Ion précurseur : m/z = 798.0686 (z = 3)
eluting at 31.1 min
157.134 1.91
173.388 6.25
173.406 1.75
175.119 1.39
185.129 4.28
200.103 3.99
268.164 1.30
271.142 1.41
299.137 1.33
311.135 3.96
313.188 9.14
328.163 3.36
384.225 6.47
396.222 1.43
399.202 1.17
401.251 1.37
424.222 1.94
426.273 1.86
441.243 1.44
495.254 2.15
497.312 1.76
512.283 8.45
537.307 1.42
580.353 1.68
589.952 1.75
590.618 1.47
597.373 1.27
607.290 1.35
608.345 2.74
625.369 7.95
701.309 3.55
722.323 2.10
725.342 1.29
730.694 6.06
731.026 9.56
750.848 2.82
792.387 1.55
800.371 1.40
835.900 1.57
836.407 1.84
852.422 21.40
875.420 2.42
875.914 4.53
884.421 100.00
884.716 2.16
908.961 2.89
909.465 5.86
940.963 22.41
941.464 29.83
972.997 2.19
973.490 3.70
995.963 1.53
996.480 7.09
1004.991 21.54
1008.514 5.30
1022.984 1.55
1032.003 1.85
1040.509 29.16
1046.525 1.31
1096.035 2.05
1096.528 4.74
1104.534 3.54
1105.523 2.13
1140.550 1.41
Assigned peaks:
175.119,y1
607.290,y4
722.323,y5
701.309,y12^2+
750.848,y13^2+
800.371,y14^2+
835.900,y15^2+
884.421,y16^2+
940.963,y17^2+
1004.991,y18^2+
1040.509,y19^2+
1104.534,y20^2+
185.129,b2
313.188,b3
384.225,b4
512.283,b5
625.369,b6
852.422,y16-64^2+
875.420,y16-18^2+
875.914,y16-17^2+
908.961,y17-64^2+
972.997,y18-64^2+
996.480,y18-17^2+
1008.514,y19-64^2+
1032.003,y19-17^2+
1096.035,y20-17^2+
495.254,b5-17
608.345,b6-17
157.134,a2
597.373,a6
792.387,parent-17^3+
200.103,internal AQ
268.164,internal PAV
271.142,internal AQA
328.163,internal QAQ
399.202,internal AQAQ
441.243,internal QAQI
836.407,y15^2+ isotope
909.465,y17-64^2+ isotope
941.464,y17^2+ isotope
973.490,y18-64^2+ isotope
1096.528,y20-17^2+ isotope
Interpretation: LAQAQIPAVVGTTGFTDDEM[Oxidation]RR
Posterior probability: 0.99
Alternative assignments: none found
Modifications: oxidation on M20
Theoretical neutral mass: 2391.1853 Da
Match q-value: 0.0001
From protein: 4-hydroxy-tetrahydrodipicolinate reductase (dapB, A0A0D8FWD4)
Residues: 88-109
Species: Ferrimicrobium acidiphilum
Measured neutral mass: 2391.184 Da

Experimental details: The sample is from Ferrimicrobium acidiphilum DSM 19497. Cleavage enzyme: trypsin. Measured on Orbitrap Fusion (HCD).